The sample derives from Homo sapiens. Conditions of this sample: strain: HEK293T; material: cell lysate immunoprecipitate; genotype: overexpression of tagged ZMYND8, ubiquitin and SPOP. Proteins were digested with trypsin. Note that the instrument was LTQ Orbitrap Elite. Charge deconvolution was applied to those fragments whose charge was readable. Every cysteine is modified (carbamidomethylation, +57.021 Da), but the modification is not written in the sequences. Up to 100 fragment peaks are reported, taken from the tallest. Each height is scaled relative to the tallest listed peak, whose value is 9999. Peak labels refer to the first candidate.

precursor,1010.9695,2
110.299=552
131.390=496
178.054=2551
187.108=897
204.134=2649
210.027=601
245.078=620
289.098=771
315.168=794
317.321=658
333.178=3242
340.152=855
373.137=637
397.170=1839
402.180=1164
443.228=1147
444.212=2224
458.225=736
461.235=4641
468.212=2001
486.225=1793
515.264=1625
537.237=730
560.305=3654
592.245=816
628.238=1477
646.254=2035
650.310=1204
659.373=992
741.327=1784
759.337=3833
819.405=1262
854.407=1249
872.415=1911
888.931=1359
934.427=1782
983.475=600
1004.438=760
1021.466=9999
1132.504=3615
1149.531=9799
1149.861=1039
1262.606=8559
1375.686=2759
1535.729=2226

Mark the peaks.
m/z 204.134: y(2) +GK
m/z 333.178: y(3) +E
m/z 461.235: y(4) +Q
m/z 560.305: y(5) +V
m/z 659.373: y(6) +V
m/z 819.405: y(7) +C
m/z 934.427: y(8) +D
m/z 1021.466: y(9) +S
m/z 1149.531: y(10) +Q
m/z 1262.606: y(11) +L
m/z 1375.686: y(12) +L
m/z 1535.729: y(13) +C
m/z 888.931: y(16)²⁺ +LGA
m/z 245.078: b(2) +ED
m/z 486.225: b(5) +LGA
m/z 646.254: b(6) +C
m/z 759.337: b(7) +L
m/z 872.415: b(8) +L
m/z 187.108: y(2)-NH3
m/z 315.168: y(3)-H2O
m/z 443.228: y(4)-H2O
m/z 444.212: y(4)-NH3
m/z 1004.438: y(9)-NH3
m/z 1132.504: y(10)-NH3
m/z 340.152: b(3)-H2O
m/z 397.170: b(4)-H2O
m/z 468.212: b(5)-H2O
m/z 628.238: b(6)-H2O
m/z 741.327: b(7)-H2O
m/z 854.407: b(8)-H2O
m/z 458.225: a(5)
m/z 289.098: int GAC
m/z 402.180: int LGAC
m/z 515.264: int CLLQ

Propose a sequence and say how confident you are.
EDLGACLLQSDCVVQEGK (confidence 0.99)

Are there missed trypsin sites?
No site was missed.